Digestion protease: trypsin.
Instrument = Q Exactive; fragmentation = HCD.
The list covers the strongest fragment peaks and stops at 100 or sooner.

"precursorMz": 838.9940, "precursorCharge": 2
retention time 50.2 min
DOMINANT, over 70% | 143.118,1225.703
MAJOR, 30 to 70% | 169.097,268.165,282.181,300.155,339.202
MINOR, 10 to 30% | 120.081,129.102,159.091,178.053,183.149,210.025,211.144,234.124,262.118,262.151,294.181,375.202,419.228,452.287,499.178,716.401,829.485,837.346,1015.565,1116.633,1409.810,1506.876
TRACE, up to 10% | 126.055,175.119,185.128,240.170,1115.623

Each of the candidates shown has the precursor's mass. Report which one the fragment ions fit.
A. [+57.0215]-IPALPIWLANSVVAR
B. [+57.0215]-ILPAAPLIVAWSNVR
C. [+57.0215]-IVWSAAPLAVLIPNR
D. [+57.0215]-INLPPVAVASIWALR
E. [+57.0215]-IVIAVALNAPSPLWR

Answer A: [+57.0215]-IPALPIWLANSVVAR. b and y ions with a match: 10 for A, 4 for B, 2 for C, 2 for D and 2 for E.

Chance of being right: 0.85
Peak assignments: 143.118 [a1], 159.091 [W immonium], 169.097 [PA internal], 175.119 [y1], 183.149 [LP-CO internal], 185.128 [AL internal], 211.144 [LP internal], 240.170 [a2], 268.165 [b2], 282.181 [PAL internal], 339.202 [b3], 452.287 [b4], 716.401 [y7], 829.485 [y8], 1015.565 [y9], 1225.703 [y11], 1409.810 [y13], 1506.876 [y14]